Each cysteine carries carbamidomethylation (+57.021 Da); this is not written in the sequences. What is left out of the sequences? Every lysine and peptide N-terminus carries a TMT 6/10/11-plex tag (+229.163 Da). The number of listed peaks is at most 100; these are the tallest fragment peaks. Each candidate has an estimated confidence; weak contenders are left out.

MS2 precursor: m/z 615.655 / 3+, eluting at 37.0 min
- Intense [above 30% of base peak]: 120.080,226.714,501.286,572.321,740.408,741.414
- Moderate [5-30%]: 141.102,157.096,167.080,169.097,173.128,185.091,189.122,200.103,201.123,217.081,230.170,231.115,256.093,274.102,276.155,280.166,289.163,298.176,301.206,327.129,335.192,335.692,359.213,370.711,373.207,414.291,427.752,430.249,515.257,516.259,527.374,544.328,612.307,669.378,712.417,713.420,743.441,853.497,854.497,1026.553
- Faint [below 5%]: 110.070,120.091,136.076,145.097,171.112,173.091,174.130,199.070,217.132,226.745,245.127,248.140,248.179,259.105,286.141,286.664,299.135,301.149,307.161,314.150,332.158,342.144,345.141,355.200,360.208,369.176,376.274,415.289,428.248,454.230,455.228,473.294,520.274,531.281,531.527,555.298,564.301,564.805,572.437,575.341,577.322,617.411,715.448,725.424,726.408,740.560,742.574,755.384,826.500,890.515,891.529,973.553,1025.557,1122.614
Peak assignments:
y2+	189.122
y3+	276.155
y4+	373.207
y5+	520.274
b1+	359.213
b2+	430.249
b3+	501.286
b4+	572.321
b5+	669.378
b6+	740.408
b7+	853.497
b9+	1025.557
y2-H2O+	171.112
y4-H2O+	355.200
a3+	473.294
a4+	544.328
a6+	712.417
GDT-H2O internal	256.093
GDT internal	274.102
PSL-H2O internal	280.166
IGD internal	286.141
PSL internal	298.176
TAQ internal	301.149
FPS-H2O internal	314.150
FPS internal	332.158
GDTA internal	345.141
PAIGD internal	454.230
Imm-F	120.080
whole tag	230.170
Proposed sequence: EAAAPAIGDTAQFPSLG
Match confidence: 0.99
Other contenders: -
Modified residues: only the fixed ones
Calculated monoisotopic mass: 1843.9519 Da
Intensity explained: 45%
Bond coverage: 12 of 16
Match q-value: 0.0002
From protein: RGG repeats nuclear RNA binding protein C (RGGC, Q9LVT8)
Position in protein: 341-357
Residues the ladder does not order: G8-D9, T10-Q12, L16-G17
Apparently also in the isolation window: AILSEFTEIPPENR (3+, m/z 615.67): y2+ 289.163, b2+ 414.291, y4+ 515.257, b3+ 527.374, y5+ 612.307, b5+ 743.441, b6+ 890.515

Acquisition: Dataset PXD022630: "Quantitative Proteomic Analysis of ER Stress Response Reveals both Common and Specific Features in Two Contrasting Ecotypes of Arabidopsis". Sample origin: Arabidopsis thaliana. Experimental condition: material: whole seedlings. Digestion enzyme: trypsin. Fragment spectra were generated by HCD and measured on Q Exactive.